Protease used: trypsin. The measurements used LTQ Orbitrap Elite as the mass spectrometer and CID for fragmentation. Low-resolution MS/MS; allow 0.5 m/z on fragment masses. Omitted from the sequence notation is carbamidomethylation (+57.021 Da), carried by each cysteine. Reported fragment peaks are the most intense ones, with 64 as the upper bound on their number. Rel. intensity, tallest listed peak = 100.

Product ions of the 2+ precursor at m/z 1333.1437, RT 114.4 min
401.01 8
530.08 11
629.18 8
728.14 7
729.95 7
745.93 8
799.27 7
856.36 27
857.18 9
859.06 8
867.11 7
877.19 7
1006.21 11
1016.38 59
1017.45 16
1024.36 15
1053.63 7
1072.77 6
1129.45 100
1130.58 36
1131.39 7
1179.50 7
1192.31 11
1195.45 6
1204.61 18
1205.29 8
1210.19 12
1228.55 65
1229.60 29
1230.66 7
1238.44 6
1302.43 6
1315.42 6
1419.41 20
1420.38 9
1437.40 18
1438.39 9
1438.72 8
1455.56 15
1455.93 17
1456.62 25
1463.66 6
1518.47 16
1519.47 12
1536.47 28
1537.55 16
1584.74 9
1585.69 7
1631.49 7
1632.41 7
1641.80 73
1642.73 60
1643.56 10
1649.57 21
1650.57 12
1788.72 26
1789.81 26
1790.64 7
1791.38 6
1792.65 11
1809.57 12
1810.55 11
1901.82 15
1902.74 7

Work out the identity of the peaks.
629.18  y5
799.27  y7
856.36  y8
1016.38  y9
1129.45  y10
1228.55  y11
1455.56  y13
728.14  y13++
1584.74  y14
1641.80  y15
1788.72  y16
1901.82  y17
877.19  b7
1024.36  b8
1210.19  b10
1437.40  b12
1536.47  b13
1649.57  b14
1809.57  b15
1438.72  y13-NH3
745.93  b6-H2O
859.06  b7-H2O
1006.21  b8-H2O
1192.31  b10-H2O
1419.41  b12-H2O
1518.47  b13-H2O
1631.49  b14-H2O
1792.65  b15-NH3
401.01  b3-H2O or y3
530.08  y4 or b4-H2O
857.18  y8 13C
1017.45  y9 13C
1130.58  y10 13C
1229.60  y11 13C
1438.39  b12 13C
1537.55  b13 13C
1585.69  y14 13C
1632.41  b14-H2O 13C
1642.73  y15 13C
1650.57  b14 13C
1789.81  y16 13C
1810.55  b15 13C
1902.74  y17 13C

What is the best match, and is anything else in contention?
EECETDLFGEQVVLCGGLVELIR (prob. 99%)